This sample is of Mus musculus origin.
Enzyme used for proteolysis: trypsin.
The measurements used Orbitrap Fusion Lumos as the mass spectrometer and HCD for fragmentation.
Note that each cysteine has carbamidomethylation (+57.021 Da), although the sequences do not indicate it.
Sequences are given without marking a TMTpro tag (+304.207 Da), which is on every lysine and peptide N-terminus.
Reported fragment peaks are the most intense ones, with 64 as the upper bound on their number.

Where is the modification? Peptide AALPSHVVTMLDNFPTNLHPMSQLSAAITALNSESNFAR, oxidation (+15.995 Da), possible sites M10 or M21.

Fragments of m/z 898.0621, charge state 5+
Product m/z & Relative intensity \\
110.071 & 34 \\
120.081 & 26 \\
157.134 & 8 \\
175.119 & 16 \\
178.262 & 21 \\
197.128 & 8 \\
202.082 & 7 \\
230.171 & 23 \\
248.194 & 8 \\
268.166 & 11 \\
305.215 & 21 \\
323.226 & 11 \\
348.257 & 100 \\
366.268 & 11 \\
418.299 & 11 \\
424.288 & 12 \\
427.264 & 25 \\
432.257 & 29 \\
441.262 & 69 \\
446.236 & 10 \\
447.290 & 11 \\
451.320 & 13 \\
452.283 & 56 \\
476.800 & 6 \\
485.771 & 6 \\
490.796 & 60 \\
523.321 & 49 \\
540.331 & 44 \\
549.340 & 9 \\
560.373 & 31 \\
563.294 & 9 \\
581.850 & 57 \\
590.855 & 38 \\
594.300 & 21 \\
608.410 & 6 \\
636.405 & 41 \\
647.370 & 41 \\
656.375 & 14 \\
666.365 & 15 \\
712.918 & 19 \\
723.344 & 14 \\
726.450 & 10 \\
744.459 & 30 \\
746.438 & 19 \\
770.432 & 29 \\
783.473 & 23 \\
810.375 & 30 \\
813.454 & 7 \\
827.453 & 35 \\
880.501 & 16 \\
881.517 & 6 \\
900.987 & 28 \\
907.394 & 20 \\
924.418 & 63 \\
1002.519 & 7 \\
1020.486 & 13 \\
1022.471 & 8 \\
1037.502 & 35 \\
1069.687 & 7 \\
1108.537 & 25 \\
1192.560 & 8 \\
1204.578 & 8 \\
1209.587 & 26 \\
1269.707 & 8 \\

What is seen for b12++ at 770.432, b13++ at 827.453 and b14++ at 900.987 fits M21 and does not fit M10. M21 carries the modification: AALPSHVVTMLDNFPTNLHPM[Oxidation]SQLSAAITALNSESNFAR.

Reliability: 0.99
Peak assignments: 110.071 = imm(H); 120.081 = imm(F); 175.119 = y1; 202.082 = int(NS); 305.215 = tag ion; 348.257 = a1; 432.257 = b6-H2O++; 441.262 = b6++; 447.290 = b2; 490.796 = b7++; 540.331 = b8++; 560.373 = b3; 563.294 = int(PTNLH); 581.850 = b9-H2O++; 590.855 = b9++; 594.300 = y5; 647.370 = b10-H2O++; 656.375 = b10++; 712.918 = b11++; 723.344 = y6; 726.450 = b5-H2O; 744.459 = b5; 770.432 = b12++; 810.375 = y7; 827.453 = b13++; 881.517 = b6; 900.987 = b14++; 907.394 = y8-NH3; 924.418 = y8; 1037.502 = y9; 1108.537 = y10; 1192.560 = y11-NH3; 1209.587 = y11